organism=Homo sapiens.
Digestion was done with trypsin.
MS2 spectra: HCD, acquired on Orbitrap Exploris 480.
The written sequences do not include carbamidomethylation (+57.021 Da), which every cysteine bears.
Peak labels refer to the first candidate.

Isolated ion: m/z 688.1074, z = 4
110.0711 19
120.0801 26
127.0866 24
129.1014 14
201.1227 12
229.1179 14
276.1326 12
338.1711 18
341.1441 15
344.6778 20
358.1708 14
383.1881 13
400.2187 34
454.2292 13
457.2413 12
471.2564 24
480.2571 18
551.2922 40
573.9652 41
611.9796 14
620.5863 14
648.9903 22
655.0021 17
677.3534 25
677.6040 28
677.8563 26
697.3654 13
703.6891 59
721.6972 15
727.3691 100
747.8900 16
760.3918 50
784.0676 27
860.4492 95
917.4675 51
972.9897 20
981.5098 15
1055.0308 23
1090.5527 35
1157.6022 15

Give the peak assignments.
480.2571 y4+
551.2922 y5+
344.6778 y6++
1157.6022 y10+
697.3654 y12++
747.8900 y13++
860.4492 y15++
573.9652 y15+++
917.4675 y16++
611.9796 y16+++
981.5098 y17++
1055.0308 y18++
703.6891 y18+++
1090.5527 y19++
727.3691 y19+++
760.3918 y20+++
784.0676 y21+++
229.1179 b2+
400.2187 b3+
471.2564 b4+
972.9897 y17-NH3++
383.1881 b3-NH3+
454.2292 b4-NH3+
201.1227 a2+
276.1326 internal FQ
358.1708 internal DK(carb)A
457.2413 internal DK(carb)AV
110.0711 imm(H)
120.0801 imm(F)

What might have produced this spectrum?
IDK(carb)AVAFQNPQTHVIENLHAAAYR (prob. 0.90)

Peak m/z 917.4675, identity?
Assignment for m/z 917.4675: y16++, i.e. the last 16 residues (NPQTHVIENLHAAAYR), charge 2+.

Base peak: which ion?
The ion y19+++ gives the peak at m/z 727.3691; it corresponds to the last 19 residues (AFQNPQTHVIENLHAAAYR), charge 3+.

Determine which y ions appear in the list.
y4, y5, y6, y10, y12, y13, y15, y16, y17, y18, y19, y20 and y21.

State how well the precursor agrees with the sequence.
Calc. m/z 688.1097, error -3.3 ppm.